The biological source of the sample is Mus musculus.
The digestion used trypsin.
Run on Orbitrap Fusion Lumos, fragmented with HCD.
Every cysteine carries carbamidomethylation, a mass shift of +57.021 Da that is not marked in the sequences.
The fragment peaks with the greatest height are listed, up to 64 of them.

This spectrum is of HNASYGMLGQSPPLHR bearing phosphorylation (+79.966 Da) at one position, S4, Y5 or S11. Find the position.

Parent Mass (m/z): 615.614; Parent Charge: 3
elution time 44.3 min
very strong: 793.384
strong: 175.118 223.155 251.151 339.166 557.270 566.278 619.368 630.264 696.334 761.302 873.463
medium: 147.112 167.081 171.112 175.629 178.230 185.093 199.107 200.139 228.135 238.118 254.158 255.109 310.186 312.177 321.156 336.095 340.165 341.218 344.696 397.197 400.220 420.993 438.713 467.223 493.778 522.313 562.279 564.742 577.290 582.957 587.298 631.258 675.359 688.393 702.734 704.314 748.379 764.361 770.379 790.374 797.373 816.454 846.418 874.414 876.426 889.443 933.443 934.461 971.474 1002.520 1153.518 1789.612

The modification is assigned to S11: HNASYGMLGQS(ph)PPLHR. Supporting ion data: b(6) at 630.264 and b(7) at 761.302. Fit: S11, not Y5. When tested against b(6) at 630.264 and b(7) at 761.302, the placement at S11 holds and the placement at S4 does not.

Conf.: confident
Peak identities: 175.118 = y(1), 310.186 = y(5)++, 312.177 = y(2), 344.696 = y(6)-H3PO4++, 493.778 = y(9)-H3PO4++, 522.313 = y(4), 564.742 = b(11)-H3PO4++, 582.957 = prec-H3PO4+++, 619.368 = y(5), 630.264 = b(6), 688.393 = y(6)-H3PO4, 748.379 = y(14)-H3PO4++, 761.302 = b(7), 816.454 = y(7)-H3PO4, 873.463 = y(8)-H3PO4